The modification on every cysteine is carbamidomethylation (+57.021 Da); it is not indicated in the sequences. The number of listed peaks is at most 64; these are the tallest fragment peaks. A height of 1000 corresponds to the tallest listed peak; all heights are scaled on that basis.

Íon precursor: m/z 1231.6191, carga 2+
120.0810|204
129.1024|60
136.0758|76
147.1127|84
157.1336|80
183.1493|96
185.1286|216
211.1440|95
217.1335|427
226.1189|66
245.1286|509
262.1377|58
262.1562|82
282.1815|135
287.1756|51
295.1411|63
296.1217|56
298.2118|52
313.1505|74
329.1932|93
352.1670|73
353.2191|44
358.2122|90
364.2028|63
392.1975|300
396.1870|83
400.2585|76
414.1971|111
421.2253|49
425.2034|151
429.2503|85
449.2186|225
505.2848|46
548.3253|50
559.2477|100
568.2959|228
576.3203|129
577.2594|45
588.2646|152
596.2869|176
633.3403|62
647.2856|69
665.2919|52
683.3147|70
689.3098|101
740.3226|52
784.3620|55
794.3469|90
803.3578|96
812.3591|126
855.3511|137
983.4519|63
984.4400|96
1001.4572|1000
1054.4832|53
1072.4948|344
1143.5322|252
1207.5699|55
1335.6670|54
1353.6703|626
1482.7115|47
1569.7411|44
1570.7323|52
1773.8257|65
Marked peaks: 147.1127 = y1 +K; 262.1377 = y2 +D; 425.2034 = y3 +Y; 588.2646 = y4 +Y; 689.3098 = y5 +T; 803.3578 = y6 +N; 1001.4572 = y8 +PT; 1072.4948 = y9 +A; 1143.5322 = y10 +A; 1353.6703 = y12 +PI; 1482.7115 = y13 +E; 1569.7411 = y14 +S; 1773.8257 = y16 +GF; 185.1286 = b2 +LA; 298.2118 = b3 +L; 129.1024 = y1-H2O; 983.4519 = y8-H2O; 984.4400 = y8-NH3; 1054.4832 = y9-H2O; 1335.6670 = y12-H2O; 157.1336 = a2; 183.1493 = internal LP-CO; 211.1440 = internal LP; 217.1335 = internal PF-CO; 245.1286 = internal PF; 282.1815 = internal ALP; 295.1411 = internal PTN-H2O; 313.1505 = internal PTN; 352.1670 = internal FFG; 353.2191 = internal PIAA; 358.2122 = internal LPF; 392.1975 = internal PFF; 414.1971 = internal PTNT; 429.2503 = internal ALPF; 449.2186 = internal PFFG; 505.2848 = internal LPFF; 577.2594 = internal PTNTY; 596.2869 = internal PFFGF; 683.3147 = internal PFFGFS; 740.3226 = internal PTNTYY; 120.0810 = F immonium; 136.0758 = Y immonium; 1570.7323 = y14 isotope
Putative peptide: LALPFFGFSEPIAAPTNTYYDK
Estimated confidence: 0.99
Mods: none | Mass error: +1.3 ppm | Intensity explained: 79% | Bond coverage: 15 of 21 | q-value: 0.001 | Observed mass: 2461.224 Da | Termini: one end was not made by the enzyme | Order taken from the database: L1-A2, P4-F6, G7-F8, P11-I12, P15-T16

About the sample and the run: Species listed for the study: Spodoptera frugiperda and Trichoplusia ni. Sample details: strain: Sf21; material: cells; extract: tryptic peptides, high pH reversed-phase prefractionated; method: MaxQuant Andromeda peak list, HCD FTMS. Proteins were subjected to digestion with trypsin. Charge deconvolution was applied to those fragments whose charge was readable.